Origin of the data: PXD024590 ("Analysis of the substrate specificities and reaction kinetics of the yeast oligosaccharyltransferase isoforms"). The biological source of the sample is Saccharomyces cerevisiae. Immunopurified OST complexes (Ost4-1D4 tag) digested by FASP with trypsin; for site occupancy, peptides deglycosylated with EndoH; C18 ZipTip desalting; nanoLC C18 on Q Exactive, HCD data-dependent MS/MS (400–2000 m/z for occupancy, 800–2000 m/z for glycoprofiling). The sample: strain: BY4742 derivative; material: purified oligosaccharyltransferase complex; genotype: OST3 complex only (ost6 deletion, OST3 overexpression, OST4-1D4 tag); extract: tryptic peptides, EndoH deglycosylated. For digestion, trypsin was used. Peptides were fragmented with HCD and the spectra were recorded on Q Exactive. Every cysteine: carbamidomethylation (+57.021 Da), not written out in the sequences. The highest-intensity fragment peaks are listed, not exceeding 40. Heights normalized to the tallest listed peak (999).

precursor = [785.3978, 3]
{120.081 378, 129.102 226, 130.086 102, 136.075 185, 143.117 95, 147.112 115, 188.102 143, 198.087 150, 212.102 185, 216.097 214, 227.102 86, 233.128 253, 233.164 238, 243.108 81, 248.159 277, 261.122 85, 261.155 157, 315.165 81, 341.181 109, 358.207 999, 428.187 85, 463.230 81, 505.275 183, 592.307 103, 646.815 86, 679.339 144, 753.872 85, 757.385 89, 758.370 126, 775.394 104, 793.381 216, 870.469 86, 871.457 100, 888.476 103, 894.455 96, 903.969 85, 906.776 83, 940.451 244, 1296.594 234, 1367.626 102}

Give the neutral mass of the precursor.
It comes to 2353.172 Da, via (m/z − 1.00728) × 3.

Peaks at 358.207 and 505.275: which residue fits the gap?
Observed 147.068, residue mass 147.068, matched to phenylalanine (F).

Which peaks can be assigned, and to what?
* 147.112 = y1 +K
* 358.207 = y3 +PN
* 505.275 = y4 +F
* 592.307 = y5 +S
* 679.339 = y6 +S
* 793.381 = y7 +N
* 940.451 = y8 +F
* 1296.594 = y13
* 1367.626 = y14 +A
* 261.155 = b2 +FI
* 775.394 = b7
* 888.476 = b8 +L
* 129.102 = y1-H2O
* 130.086 = y1-NH3
* 341.181 = y3-NH3
* 757.385 = b7-H2O
* 758.370 = b7-NH3
* 870.469 = b8-H2O
* 871.457 = b8-NH3
* 233.164 = a2
* 212.102 = int. PN
* 243.108 = int. GGQ
* 120.081 = imm F

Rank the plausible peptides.
FINEGTLLVAGGGGQFNSSFPNK, 99%

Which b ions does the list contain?
b2, b7 and b8.

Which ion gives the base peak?
mz=358.207; ion=y3; description=the last 3 residues (PNK), charge 1+

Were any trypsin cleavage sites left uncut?
None.

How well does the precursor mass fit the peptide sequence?
The computed m/z is 785.3974; the error is therefore +0.6 ppm.